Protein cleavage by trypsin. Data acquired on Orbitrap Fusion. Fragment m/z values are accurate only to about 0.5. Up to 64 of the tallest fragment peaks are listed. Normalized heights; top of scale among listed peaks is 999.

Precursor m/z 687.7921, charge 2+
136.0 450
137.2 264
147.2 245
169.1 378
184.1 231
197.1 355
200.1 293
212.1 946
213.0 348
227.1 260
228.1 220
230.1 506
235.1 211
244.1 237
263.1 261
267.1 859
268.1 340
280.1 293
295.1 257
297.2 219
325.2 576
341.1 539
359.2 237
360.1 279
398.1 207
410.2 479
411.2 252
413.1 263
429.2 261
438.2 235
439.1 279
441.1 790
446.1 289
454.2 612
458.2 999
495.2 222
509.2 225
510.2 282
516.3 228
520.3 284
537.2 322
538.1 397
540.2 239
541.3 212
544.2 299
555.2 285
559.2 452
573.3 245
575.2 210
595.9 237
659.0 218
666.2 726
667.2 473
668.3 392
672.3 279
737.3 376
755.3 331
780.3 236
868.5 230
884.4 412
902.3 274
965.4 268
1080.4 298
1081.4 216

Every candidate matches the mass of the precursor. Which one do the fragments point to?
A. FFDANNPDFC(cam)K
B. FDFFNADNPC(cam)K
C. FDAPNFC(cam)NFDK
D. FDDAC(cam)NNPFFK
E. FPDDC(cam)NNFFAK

Candidate A.

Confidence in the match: firm
Peak labels:
mz,ion
147.2,y1
267.1,a2
295.1,b2
410.2,b3
454.2,y3
666.2,y5
780.3,y6
965.4,y8
1080.4,y9
1081.4,y9 isotope